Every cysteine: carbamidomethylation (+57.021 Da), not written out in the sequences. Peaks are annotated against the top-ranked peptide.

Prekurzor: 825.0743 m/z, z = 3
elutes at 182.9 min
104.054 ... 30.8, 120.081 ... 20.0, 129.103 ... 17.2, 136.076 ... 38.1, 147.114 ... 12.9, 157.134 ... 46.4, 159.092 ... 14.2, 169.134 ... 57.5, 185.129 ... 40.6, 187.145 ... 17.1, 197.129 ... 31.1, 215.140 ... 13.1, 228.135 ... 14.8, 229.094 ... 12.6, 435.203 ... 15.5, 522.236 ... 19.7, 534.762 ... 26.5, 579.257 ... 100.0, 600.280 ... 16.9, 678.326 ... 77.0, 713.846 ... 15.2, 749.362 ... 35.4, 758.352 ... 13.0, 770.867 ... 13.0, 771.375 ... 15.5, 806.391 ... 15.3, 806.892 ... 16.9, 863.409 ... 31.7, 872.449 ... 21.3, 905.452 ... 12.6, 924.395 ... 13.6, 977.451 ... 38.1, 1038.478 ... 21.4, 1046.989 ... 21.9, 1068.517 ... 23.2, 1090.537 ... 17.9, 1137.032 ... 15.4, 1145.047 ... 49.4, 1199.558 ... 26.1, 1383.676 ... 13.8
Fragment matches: 147.114 = y1, 435.203 = y3, 522.236 = y4, 579.257 = y5, 678.326 = y6, 749.362 = y7, 863.409 = y8, 977.451 = y9, 1090.537 = y10, 1046.989 = y17²⁺, 1145.047 = y19²⁺, 185.129 = b2, 1383.676 = b11, 129.103 = y1-H2O, 1038.478 = y17-NH3²⁺, 157.134 = a2, 169.134 = int PV-CO, 197.129 = int PV, 228.135 = int LN, 229.094 = int NN, 104.054 = immonium M, 120.081 = immonium F, 136.076 = immonium Y
Potential peptides:
1. IAPVFFREEYMLNNAVGSCQK (0.99)
Modifications: only the fixed ones
Formula: C110H169N29O32S2
Calculated monoisotopic mass: 2472.1930 Da
Error: +3.3 ppm
Matched intensity: 73%
Cleavages seen: 11 of 20
Species: Homo sapiens
Measured neutral mass: 2472.201 Da

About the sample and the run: Sample source (organism): Homo sapiens. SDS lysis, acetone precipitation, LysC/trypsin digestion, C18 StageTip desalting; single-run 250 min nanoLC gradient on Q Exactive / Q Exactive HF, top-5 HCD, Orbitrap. Conditions of this sample: material: cell line; clinical group: cervical cancer; strain: ME180C13. Proteolysis: trypsin. Fragmentation mode: HCD.